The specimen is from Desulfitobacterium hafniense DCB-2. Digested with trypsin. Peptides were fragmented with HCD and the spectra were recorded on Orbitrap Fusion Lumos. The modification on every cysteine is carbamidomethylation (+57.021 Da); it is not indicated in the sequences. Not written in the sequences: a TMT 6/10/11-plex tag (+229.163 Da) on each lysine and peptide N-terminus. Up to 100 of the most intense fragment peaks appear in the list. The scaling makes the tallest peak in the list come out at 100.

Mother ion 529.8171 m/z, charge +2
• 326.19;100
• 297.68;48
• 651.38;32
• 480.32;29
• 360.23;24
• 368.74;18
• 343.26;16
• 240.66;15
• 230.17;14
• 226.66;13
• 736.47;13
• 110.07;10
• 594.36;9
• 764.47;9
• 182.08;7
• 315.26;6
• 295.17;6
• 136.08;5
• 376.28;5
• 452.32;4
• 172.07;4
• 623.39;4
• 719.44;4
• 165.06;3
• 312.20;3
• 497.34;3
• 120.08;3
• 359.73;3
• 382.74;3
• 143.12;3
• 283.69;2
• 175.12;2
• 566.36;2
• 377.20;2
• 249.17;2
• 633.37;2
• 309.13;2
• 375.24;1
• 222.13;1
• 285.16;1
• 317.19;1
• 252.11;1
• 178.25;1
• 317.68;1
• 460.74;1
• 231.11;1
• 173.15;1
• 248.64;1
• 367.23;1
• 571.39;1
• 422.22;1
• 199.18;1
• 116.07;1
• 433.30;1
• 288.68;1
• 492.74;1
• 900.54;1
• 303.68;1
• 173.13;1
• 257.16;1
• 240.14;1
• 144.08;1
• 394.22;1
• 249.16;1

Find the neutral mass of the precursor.
Multiplying (m/z − 1.00728) by 2 gives a neutral mass of 1057.620 Da.

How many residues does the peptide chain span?
It has 7 residues.

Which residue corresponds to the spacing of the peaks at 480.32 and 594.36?
They sit 114.04 apart, and that matches asparagine (N) (residue mass 114.04).

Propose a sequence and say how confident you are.
LHNGILY
Confidence: 0.98
Other contenders: none found

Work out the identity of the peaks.
110.07 -> imm(H), 136.08 -> imm(Y), 144.08 -> int. NG-CO, 172.07 -> int. NG, 182.08 -> y1, 230.17 -> whole tag, 252.11 -> int. HN, 285.16 -> int. NGI, 295.17 -> y2, 309.13 -> int. HNG, 315.26 -> a1, 317.19 -> b4-H2O++, 317.68 -> b4-NH3++, 326.19 -> b4++, 343.26 -> b1, 382.74 -> b5++, 422.22 -> int. HNGI, 452.32 -> a2, 480.32 -> b2, 566.36 -> a3, 594.36 -> b3, 623.39 -> a4, 633.37 -> b4-H2O, 651.38 -> b4, 736.47 -> a5, 764.47 -> b5

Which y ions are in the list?
y1 and y2.